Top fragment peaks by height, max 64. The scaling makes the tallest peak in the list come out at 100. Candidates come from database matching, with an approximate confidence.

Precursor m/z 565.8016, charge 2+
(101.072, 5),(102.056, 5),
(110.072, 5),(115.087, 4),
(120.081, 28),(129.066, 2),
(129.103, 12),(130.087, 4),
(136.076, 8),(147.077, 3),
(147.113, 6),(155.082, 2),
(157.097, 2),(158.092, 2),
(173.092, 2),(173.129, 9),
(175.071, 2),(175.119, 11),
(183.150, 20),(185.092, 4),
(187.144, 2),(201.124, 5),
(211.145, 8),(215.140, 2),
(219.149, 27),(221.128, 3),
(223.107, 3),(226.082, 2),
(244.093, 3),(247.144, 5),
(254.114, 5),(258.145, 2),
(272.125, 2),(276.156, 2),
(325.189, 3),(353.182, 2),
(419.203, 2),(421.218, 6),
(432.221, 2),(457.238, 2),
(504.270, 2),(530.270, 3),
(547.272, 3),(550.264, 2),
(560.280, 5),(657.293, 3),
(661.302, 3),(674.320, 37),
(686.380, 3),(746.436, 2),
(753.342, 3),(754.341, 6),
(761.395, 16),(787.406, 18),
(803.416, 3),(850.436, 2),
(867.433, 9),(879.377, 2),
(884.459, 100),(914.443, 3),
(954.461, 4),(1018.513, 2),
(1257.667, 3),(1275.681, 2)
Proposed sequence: FVPLNQQER
Confidence in the match: 0.99
Elemental formula: C50H79N15O15; Monoisotopic mass: 1129.5880 Da; Mass error: +0.6 ppm; Matched intensity: 63%; Bond coverage: 6 of 8; Protein match: phenylalanine--tRNA ligase (Tb11.22.0005, Q386S3); Protein positions: 187-195; Order taken from the database: F1-V2, Q7-E8
Matched peaks:
- 884.459: y(7)
- 674.320: y(5)
- 120.081: immonium F
- 219.149: a(2)
- 183.150: int PL-CO
- 787.406: y(6)
- 175.119: y(1)
- 867.433: y(7)-NH3
- 211.145: int PL
- 102.056: immonium E
- 560.280: y(4)
- 101.072: immonium Q
- 247.144: b(2)
- 657.293: y(5)-NH3
- 325.189: int PLN
- 432.221: y(3)
- 158.092: y(1)-NH3

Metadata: The biological material was derived from Trypanosoma brucei. Conditions of this sample: material: cells; time: bloodstream form. Digestion was done with trypsin. For these measurements the instrument was Q Exactive. Fragments with a clear isotope pattern were recalculated as singly charged ions.